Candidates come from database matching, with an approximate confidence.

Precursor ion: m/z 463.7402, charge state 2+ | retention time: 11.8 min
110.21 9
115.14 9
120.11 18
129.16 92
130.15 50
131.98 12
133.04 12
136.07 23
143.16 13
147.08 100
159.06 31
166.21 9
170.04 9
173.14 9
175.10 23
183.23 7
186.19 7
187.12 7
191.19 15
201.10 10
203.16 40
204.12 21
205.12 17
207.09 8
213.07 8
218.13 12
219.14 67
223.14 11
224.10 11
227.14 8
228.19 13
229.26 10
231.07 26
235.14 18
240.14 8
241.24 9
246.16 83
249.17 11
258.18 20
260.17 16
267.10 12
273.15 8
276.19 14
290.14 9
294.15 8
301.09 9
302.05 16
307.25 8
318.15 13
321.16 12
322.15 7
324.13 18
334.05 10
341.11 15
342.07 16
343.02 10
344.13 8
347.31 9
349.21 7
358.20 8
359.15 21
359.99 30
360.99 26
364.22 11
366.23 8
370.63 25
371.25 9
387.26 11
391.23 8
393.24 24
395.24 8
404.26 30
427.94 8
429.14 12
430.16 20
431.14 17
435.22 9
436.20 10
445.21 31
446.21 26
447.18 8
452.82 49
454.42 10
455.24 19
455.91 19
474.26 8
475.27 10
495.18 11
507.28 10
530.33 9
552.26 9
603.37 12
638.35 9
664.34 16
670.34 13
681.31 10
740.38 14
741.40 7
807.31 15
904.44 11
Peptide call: WHQ(deam)VEVK - 99%
Calculated mass: 925.4658 Da; Precursor error: +0.1 ppm; Explained intensity: 23%; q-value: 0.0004; Protein match: Sex hormone-binding globulin (SHBG, P04278); Location: 129-135; Organism: Homo sapiens; Stretches of unproven order: none
Labelled peaks: 110.21 -> imm H, 129.16 -> y1-H2O, 147.08 -> y1, 228.19 -> y2-H2O, 246.16 -> y2, 324.13 -> b2, 358.20 -> y3-NH3, 435.22 -> b3-H2O, 436.20 -> b3-NH3, 474.26 -> y4, 552.26 -> b4, 603.37 -> y5, 681.31 -> b5, 740.38 -> y6, 741.40 -> y6 iso1

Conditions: The material is from Homo sapiens. Recorded for this sample: material: cerebrospinal fluid. Peptides were generated by digestion with trypsin. MS2 spectra: HCD, acquired on Orbitrap Fusion Lumos. MS2 resolution: low (0.5 m/z tolerance).